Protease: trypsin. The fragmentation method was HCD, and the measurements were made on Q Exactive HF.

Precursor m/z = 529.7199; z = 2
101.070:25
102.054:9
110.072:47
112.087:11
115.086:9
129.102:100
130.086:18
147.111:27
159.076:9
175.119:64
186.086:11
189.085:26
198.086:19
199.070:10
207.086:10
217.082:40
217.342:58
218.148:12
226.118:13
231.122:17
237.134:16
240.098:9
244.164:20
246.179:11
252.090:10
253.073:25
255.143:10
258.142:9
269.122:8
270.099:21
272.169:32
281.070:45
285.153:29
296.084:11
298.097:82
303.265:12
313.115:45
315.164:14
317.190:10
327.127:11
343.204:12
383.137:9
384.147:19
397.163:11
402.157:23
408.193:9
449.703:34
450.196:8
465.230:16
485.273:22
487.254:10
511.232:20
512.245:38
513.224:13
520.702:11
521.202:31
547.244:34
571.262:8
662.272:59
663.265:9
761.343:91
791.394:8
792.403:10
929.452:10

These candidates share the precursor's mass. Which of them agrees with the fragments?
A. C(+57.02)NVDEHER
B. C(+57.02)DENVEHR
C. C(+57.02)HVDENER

Result: C, C(+57.02)HVDENER.

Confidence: near certain
Fragment assignments: 102.054: Imm-E | 110.072: Imm-H | 112.087: Imm-R-NH3 | 175.119: y1 | 270.099: a2 | 298.097: b2 | 397.163: b3 | 449.703: y7^2+ | 521.202: parent-NH3^2+ | 547.244: y4 | 662.272: y5 | 761.343: y6